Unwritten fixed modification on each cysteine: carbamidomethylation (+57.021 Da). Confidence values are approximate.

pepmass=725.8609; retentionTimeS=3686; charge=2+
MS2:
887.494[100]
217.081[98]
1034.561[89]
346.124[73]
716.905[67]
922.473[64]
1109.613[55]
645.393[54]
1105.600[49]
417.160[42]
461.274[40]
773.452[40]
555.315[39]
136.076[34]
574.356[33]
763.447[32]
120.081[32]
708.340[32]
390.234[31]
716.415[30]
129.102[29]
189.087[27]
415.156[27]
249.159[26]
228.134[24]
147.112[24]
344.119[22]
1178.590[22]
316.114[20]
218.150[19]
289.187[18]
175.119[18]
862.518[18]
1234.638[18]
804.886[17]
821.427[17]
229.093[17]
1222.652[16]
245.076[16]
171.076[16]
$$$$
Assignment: TDEAFNQALATAAK (confident)
Formula: C62H99N17O23
Precursor mass error: -1.9 ppm
Matched intensity: 59%
Backbone bonds with an ion: 12 of 13
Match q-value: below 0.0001
Precursor neutral mass: 1449.707 Da
Order taken from the database: T1-D2
Annotated peaks: [(120.081, "immonium F"), (129.102, "y1-H2O"), (147.112, "y1"), (189.087, "a2"), (217.081, "b2"), (218.150, "y2"), (245.076, "DE internal"), (289.187, "y3"), (316.114, "DEA internal"), (346.124, "b3"), (390.234, "y4"), (417.160, "b4"), (461.274, "y5"), (574.356, "y6"), (645.393, "y7"), (773.452, "y8"), (887.494, "y9"), (1034.561, "y10"), (1105.600, "y11"), (1234.638, "y12")]
Likely interfering peptide: NNDAITLTGNNFR [z=2] - y1 175.119, b2 229.093, b3 344.119, b4 415.156, y6 708.340, y7 821.427, y8 922.473

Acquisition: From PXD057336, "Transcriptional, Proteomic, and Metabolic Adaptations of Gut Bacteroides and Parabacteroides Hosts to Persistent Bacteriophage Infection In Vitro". The protein sample was treated with trypsin for digestion. Fragmentation: HCD; instrument: Orbitrap Exploris 480.